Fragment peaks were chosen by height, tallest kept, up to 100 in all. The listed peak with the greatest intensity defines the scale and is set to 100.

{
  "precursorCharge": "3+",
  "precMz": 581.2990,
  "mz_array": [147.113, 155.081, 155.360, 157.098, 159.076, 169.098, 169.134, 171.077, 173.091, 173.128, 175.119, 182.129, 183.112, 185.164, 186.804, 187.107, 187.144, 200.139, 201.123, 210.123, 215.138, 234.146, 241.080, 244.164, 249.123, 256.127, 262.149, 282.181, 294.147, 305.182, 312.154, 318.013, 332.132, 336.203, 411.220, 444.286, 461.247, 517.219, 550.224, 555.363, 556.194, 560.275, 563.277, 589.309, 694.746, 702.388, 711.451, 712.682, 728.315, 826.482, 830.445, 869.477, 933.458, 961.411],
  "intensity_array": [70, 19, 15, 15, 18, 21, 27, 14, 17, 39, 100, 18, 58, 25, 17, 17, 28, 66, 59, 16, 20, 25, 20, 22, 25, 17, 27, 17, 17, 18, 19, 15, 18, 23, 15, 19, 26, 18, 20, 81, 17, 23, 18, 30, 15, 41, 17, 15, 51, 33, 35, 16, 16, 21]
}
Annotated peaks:
| m/z | ion |
|---|---|
| 175.12 | y1 |
| 262.15 | y2 |
| 461.25 | y4 |
| 589.31 | y5 |
| 702.39 | y6 |
| 830.45 | y7 |
| 517.22 | b5 |
| 728.32 | b7 |
| 159.08 | a2 |
Possible identities:
1. ADKDSPNLAQLQQASR	99%
Modifications: none
Formula: C71H120N24O27
Mass error: -0.2 ppm
Share of listed intensity explained: 24%
Cleavages seen: 8 of 15
Protein match: Huntingtin-interacting protein 1 (HIP1, O00291)
Taxon: Homo sapiens
Measured neutral mass: 1740.875 Da
Residues whose order the peaks leave open: A1-S5, P6-N7, L8-A9, Q13-A14

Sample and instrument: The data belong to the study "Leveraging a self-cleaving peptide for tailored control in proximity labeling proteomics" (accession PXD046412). Biological source: Homo sapiens. The study tests a T2A self-cleaving peptide and a non-cleavable mutant as matched controls for TurboID proximity labeling, so that the protein of interest is present in both experimental and control setups. It is applied to find interactors of the glucocorticoid receptor and the SARS-CoV-2 nucleocapsid and NSP7 proteins in doxycycline-inducible human cells. The proteins underwent trypsin digestion. Acquired on Q Exactive HF. Fragment peaks have been charge-reduced to 1+ wherever their charge could be determined.